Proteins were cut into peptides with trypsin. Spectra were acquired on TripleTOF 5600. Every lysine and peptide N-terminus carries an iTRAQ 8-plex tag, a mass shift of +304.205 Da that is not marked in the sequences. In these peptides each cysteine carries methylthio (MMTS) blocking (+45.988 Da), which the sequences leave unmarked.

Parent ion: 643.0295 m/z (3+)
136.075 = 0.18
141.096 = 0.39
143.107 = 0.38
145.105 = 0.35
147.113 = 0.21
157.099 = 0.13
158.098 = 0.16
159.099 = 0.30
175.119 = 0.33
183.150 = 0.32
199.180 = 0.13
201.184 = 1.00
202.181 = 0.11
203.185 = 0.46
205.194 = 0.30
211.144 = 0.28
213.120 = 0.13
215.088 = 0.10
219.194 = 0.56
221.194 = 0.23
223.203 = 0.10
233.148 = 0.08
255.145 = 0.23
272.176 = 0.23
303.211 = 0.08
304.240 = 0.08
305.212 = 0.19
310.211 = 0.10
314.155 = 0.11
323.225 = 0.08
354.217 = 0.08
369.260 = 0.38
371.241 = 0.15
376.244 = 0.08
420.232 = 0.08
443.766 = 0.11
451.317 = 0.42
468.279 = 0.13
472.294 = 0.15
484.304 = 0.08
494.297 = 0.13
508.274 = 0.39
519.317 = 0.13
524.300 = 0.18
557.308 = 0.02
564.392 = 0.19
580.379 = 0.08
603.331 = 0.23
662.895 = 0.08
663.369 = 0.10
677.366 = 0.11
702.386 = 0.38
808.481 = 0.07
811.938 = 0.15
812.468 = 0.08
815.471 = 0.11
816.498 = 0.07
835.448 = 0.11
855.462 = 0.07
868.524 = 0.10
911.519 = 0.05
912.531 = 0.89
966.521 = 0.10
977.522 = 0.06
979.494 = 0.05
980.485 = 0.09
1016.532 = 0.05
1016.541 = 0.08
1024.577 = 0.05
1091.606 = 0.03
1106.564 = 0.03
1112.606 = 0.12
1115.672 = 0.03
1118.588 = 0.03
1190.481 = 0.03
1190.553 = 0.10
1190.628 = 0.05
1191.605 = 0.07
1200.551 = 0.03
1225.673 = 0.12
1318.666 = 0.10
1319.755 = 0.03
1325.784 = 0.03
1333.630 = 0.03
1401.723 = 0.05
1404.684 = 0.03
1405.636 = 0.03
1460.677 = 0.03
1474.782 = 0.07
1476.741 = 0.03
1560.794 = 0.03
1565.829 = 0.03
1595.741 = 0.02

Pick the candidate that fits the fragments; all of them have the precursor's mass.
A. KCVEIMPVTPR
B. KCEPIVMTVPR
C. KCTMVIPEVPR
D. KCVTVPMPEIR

KCEPIVMTVPR, listed as B. Ion types: b and y; matched: 6 for A, 15 for B, 7 for C and 4 for D.

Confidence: almost certain, 99%
Matched peaks: 175.119 y1; 255.145 y2-17; 272.176 y2; 305.212 tag ion; 310.211 internal-PIV; 354.217 y3-17; 369.260 b1(2+); 371.241 y3; 443.766 b2(2+); 472.294 y4; 508.274 b3(2+); 603.331 y5; 662.895 b6(2+); 702.386 y6; 815.471 y7; 912.531 y8; 1112.606 b4; 1190.553 y10; 1225.673 b5